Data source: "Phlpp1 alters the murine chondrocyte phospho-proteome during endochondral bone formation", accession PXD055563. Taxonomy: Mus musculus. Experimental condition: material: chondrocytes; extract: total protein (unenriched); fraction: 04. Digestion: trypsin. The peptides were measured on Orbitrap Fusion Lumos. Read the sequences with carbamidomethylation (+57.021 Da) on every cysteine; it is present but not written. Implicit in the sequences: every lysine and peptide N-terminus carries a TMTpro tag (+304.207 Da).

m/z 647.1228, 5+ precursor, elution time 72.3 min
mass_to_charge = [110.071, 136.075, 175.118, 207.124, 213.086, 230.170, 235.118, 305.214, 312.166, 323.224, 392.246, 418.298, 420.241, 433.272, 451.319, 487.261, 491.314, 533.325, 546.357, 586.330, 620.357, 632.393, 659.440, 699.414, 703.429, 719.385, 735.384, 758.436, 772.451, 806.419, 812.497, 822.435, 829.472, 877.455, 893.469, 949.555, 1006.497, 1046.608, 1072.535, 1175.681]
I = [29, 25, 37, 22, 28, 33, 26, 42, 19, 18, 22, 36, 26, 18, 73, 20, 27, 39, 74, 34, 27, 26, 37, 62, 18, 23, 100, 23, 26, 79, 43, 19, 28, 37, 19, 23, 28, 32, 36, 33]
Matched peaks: {"y1": 175.12, "b1": 420.24, "b2": 533.33, "b3": 632.39, "b4": 703.43, "y3-NH3": 312.17, "b5-H2O": 772.45, "a1": 392.25, "imm H": 110.07, "whole tag": 305.21}
Putative peptide: DLVASVPDMQGDGEDNHVDGDKGPR [60%]; alternatively something else [40%]
Measured neutral mass: 3230.578 Da
Probably mixed in: LQM[+15.9949]EAPHIIVGTPGR/3 at m/z 647.03, with y5 487.26, b2 546.36, y6 586.33, y7 699.41, y8 812.50, b4 822.44, b5 893.47, y9 949.56, y10 1046.61